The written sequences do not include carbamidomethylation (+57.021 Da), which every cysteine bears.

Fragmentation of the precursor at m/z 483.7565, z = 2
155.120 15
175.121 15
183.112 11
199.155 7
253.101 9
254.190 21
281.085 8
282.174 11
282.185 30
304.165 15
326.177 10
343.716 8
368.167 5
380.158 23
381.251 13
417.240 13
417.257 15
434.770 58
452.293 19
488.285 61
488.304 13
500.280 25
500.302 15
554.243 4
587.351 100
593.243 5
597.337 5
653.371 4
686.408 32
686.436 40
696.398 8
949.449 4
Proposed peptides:
* S(+79.97)IVVAIER - 0.99
Modifications: phosphorylation on S1 | Chemical formula: C39H72N11O15P | Mass error: +3.9 ppm | Explained intensity: 65% | Cleavages seen: 6 of 7 | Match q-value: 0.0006 | Protein's organism: Escherichia coli | Observed mass: 965.498 Da
Annotation:
155.120 15 none
175.121 15 y1
183.112 11 b2-98
199.155 7 none
253.101 9 none
254.190 21 none
281.085 8 b2
282.174 11 none
282.185 30 b3-98
304.165 15 y2
326.177 10 none
343.716 8 y6^2+
368.167 5 none
380.158 23 b3
381.251 13 b4-98
417.240 13 y3
417.257 15 none
434.770 58 precursor-98^2+
452.293 19 b5-98
488.285 61 y4
488.304 13 none
500.280 25 none
500.302 15 none
554.243 4 none
587.351 100 y5
593.243 5 none
597.337 5 none
653.371 4 none
686.408 32 y6
686.436 40 none
696.398 8 none
949.449 4 none

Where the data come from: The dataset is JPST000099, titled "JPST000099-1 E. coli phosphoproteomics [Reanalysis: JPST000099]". The sample derives from Escherichia coli. Recorded for this sample: extract: phosphopeptide enrichment. The enzyme used for digestion was trypsin. Data were collected on TripleTOF 5600.